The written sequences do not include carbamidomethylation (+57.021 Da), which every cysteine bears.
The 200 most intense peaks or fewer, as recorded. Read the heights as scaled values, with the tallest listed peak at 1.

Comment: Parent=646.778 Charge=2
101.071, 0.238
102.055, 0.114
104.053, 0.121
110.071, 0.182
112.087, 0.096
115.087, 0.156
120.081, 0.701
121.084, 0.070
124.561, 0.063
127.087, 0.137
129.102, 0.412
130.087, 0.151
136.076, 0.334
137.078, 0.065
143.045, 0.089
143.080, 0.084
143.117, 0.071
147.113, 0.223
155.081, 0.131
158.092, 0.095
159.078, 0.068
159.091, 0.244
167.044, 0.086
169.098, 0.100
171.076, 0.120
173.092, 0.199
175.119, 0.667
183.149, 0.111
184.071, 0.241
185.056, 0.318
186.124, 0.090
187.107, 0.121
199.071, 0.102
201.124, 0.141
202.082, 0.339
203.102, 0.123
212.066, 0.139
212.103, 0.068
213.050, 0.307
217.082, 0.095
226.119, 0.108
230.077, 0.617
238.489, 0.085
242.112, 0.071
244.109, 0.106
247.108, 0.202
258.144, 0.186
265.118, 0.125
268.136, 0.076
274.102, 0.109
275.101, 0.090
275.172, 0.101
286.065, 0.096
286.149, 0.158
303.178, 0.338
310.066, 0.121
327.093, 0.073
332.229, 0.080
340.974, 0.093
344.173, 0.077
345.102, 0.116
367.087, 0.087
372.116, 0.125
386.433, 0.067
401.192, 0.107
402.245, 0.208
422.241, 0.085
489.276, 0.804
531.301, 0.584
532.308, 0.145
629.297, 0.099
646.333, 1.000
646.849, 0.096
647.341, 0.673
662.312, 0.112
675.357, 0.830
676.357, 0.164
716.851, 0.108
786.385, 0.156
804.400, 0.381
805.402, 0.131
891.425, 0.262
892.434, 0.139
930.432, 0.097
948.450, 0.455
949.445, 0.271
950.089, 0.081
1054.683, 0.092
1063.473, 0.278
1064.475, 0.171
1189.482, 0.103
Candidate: NDDGSEWSVQR
Est. probability: 0.99
Explained intensity: 46% | Bonds covered: 9 of 10 | Precursor neutral mass: 1291.541 Da
Labelled peaks: 675.357 y5, 489.276 y4, 175.119 y1, 230.077 b2, 948.450 y8, 804.400 y6, 202.082 a2, 303.178 y2, 213.050 b2-NH3, 1063.473 y9, 949.445 y8+i, 891.425 y7, 159.091 imm W, 101.071 imm Q, 402.245 y3, 1064.475 y9+i, 676.357 y5+i, 286.149 y2-NH3, 786.385 y6-H2O, 892.434 y7+i, 212.066 b2-H2O, 805.402 y6+i, 187.107 internal-SV, 345.102 b3, 102.055 imm E, 274.102 internal-GSE, 199.071 internal-SE-H2O, 169.098 internal-SV-H2O, 930.432 y8-H2O, 112.087 imm R-NH3, 158.092 y1-NH3, 217.082 internal-SE, 327.093 b3-H2O

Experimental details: Digestion protease: trypsin. MS instrument: Q Exactive | fragmentation: HCD.